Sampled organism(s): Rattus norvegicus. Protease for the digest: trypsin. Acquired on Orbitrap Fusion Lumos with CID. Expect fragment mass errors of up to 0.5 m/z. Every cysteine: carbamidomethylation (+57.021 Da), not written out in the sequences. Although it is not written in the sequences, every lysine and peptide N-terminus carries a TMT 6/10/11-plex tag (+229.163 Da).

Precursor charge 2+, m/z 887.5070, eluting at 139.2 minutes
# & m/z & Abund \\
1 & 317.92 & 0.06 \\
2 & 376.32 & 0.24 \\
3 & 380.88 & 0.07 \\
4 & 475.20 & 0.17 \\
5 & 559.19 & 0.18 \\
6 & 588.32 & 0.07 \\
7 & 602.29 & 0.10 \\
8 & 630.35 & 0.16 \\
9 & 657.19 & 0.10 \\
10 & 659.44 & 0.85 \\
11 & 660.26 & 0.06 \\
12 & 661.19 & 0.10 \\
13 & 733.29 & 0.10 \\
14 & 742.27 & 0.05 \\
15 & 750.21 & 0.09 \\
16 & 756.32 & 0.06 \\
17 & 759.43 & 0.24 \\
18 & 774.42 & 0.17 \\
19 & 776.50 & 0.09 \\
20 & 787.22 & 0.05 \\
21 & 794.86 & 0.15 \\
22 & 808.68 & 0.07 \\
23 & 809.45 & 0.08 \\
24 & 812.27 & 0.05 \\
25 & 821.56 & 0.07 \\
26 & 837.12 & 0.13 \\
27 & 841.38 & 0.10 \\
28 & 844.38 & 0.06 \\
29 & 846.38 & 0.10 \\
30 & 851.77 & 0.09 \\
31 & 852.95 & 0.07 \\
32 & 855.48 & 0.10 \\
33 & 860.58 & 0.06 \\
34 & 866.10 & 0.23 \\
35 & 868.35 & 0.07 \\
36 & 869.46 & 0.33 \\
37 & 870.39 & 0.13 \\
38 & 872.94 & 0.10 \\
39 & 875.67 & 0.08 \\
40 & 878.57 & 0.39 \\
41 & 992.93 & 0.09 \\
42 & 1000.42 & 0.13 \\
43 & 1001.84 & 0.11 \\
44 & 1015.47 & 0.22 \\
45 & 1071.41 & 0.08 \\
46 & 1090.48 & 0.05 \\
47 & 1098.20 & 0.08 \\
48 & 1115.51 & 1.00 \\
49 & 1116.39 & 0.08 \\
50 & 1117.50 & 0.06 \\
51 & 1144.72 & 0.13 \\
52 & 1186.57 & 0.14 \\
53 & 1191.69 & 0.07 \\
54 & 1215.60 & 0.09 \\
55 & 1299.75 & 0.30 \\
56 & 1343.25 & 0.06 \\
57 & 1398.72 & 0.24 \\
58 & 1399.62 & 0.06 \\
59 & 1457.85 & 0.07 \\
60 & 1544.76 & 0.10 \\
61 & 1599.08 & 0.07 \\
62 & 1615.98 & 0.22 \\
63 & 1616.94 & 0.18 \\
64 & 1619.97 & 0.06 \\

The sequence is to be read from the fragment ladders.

The precursor appears at m/z 887.5070 with charge 2+; its neutral mass is 1772.999 Da.

y ladder as read from the C-terminus, with water plus a proton (19.018) as the base:
y1 376.32: +357.30 = K(+229.16)
y2 475.20: +98.88 = V
y3 588.32: +113.12 = L/I
y4 659.44: +71.12 = A
y5 774.42: +114.98 = D
y7 1015.47: +241.05 = a gap that may be L/I + Q (this step gives no order)
y8 1144.72: +129.25 = E
y9 1215.60: +70.88 = A
y? 1457.85: +242.25 = a gap that may be E + L/I, or N + Q (this step gives no order)
What remains between the final y ion and the whole peptide (MH+)? 316.16 = S with the terminal +229.16

The b series goes from the N-terminus, and its starting value is a proton (1.007):
b? 559.19: +558.18 = a stretch of undetermined residues
b? 630.35: +71.16 = A
b? 759.43: +129.08 = E
b? 1000.42: +240.99 = a gap that may be L/I + Q (this step gives no order)
b? 1115.51: +115.09 = D
b? 1186.57: +71.06 = A
b? 1299.75: +113.18 = L/I
b? 1398.72: +98.97 = V
From the last b ion to the whole peptide (MH+ - H2O): 357.28 = K(+229.16)

Combined: S<gap 242.25>AE<gap 240.99>DALVK. These steps give only the mass of each gap. Mass does not tell L from I, so L stands for either.

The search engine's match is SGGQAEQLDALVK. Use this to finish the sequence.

GGQ weighs 242.102, for the gap of 242.25.
QL weighs 241.143, for the gap of 240.99.
Peptide mass: 1773.004 Da (calculated).

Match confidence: almost certain
Peaks accounted for: 376.32 is y1; 475.20 is y2; 588.32 is y3; 659.44 is y4; 774.42 is y5; 1015.47 is y7; 1144.72 is y8; 1215.60 is y9; 1457.85 is y12; 559.19 is b4; 630.35 is b5; 759.43 is b6; 1000.42 is b8; 1115.51 is b9; 1186.57 is b10; 1299.75 is b11; 1398.72 is b12; 756.32 is y5-18; 742.27 is b6-17; 869.46 is b7-18; 602.29 is a5; 878.57 is prec-18^2; 660.26 is y4 iso1; 1116.39 is b9 iso1; 1399.62 is b12 iso1